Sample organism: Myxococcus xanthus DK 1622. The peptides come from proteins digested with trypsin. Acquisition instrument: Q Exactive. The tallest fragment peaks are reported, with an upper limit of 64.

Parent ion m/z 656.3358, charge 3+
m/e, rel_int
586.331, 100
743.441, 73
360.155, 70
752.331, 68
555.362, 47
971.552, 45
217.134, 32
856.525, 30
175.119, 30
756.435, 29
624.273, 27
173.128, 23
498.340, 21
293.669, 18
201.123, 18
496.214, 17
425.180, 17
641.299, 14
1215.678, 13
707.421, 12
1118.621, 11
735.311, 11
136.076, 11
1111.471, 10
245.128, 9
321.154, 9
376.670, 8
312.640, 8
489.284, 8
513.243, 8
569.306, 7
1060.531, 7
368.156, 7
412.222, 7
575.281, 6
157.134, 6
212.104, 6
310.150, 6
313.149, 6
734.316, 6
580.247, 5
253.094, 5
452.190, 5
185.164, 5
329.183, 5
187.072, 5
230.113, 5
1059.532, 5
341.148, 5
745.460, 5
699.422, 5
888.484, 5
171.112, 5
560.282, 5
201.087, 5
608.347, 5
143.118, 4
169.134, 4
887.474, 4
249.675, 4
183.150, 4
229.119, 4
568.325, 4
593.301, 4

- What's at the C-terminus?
  Arginine, R.

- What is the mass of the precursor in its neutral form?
  Mass (neutral) 1965.986 Da, computed as (m/z − 1.00728) × 3.

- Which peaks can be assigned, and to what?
  y1 175.12, y4 498.34, y4^2 249.68, y5 555.36, y7 743.44, y8 856.53, y9 971.55, y10 1118.62, y11 1215.68, b3 310.15, b4 425.18, b5 496.21, b6 624.27, b6^2 312.64, b7 752.33, b7^2 376.67, b10 1111.47, b7-H2O 734.32, b7-NH3 735.31, b7-NH3^2 368.16, internal-DA 187.07, internal-PF-CO 217.13, internal-DL 229.12, internal-PF 245.13, internal-HD 253.09, internal-PFD 360.16, internal-HDAQ 452.19

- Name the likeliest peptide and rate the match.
  ATHDAQQPFDLSTGPLLR (0.99)
Probable co-eluting peptide: TVQTYLAEDGMGLPTNVR, 3+, precursor 655.66. Ions: b2 201.12, b3 329.18, y5 586.33, y7 756.44, y8 887.47, y10 1059.53